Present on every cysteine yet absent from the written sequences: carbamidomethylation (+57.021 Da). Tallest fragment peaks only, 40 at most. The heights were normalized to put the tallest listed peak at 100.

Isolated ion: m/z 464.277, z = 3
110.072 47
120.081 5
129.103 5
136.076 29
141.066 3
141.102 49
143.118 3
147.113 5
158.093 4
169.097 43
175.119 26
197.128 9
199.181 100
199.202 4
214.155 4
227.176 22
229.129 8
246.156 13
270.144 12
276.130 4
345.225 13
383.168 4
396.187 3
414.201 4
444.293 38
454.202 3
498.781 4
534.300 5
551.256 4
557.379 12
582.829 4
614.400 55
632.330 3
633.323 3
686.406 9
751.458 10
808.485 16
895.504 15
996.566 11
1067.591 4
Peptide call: LLPATSGHGIVVAR (confidence 0.99)
Modifications: none
Molecular formula: C62H107N19O17
Share of listed intensity explained: 85%
Order not shown by the fragments: none
Ion assignments: 110.07 imm. H | 141.10 internal PA-CO | 158.09 y1-NH3 | 169.10 internal PA | 175.12 y1 | 199.18 a2 | 227.18 b2 | 229.13 y2-NH3 | 246.16 y2 | 270.14 internal PAT | 345.23 y3 | 383.17 internal TSGH | 414.20 internal PATSG | 444.29 y4 | 498.78 y10 2+ | 534.30 y11 2+ | 551.26 internal PATSGH | 557.38 y5 | 582.83 y12 2+ | 614.40 y6 | 751.46 y7 | 808.49 y8 | 895.50 y9 | 996.57 y10 | 1067.59 y11

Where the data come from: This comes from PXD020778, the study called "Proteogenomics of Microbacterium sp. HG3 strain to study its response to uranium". organism=Microbacterium sp. Recorded for this sample: strain: HG3. Digested with trypsin. Mass spectrometer used: Q Exactive HF.